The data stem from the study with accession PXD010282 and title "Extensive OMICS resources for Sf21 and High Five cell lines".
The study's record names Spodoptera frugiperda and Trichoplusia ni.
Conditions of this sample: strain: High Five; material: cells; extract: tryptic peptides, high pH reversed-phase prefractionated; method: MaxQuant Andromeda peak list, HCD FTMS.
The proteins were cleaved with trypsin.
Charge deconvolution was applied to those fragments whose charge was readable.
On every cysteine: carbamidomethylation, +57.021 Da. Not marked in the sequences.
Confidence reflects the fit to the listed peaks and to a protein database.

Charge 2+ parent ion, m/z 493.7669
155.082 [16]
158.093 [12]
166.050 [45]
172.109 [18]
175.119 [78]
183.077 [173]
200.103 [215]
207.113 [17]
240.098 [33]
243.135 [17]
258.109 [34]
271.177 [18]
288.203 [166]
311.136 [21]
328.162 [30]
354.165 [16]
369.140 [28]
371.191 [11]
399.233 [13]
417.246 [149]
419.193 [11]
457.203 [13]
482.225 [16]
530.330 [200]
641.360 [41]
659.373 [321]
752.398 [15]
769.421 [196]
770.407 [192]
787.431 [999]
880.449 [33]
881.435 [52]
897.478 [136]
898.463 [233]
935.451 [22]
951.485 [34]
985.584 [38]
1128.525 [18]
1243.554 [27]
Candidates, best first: {"AQQEIELR": "99%"}
PTMs: none
Calculated mass: 985.5193 Da
Bonds covered: 6 of 7
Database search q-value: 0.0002
Neutral mass: 985.519 Da
Order not shown by the fragments: A1-Q2
Peaks accounted for:
- 787.431: y6
- 659.373: y5
- 898.463: y7-NH3
- 200.103: b2
- 530.330: y4
- 769.421: y6-H2O
- 770.407: y6-NH3
- 183.077: b2-NH3
- 288.203: y2
- 417.246: y3
- 897.478: y7-H2O
- 175.119: y1
- 641.360: y5-H2O
- 258.109: QE internal
- 240.098: QE-H2O internal
- 328.162: b3
- 311.136: b3-NH3
- 271.177: y2-NH3
- 172.109: a2
- 243.135: EI internal
- 399.233: y3-H2O
- 457.203: b4
- 158.093: y1-NH3
- 371.191: QEI internal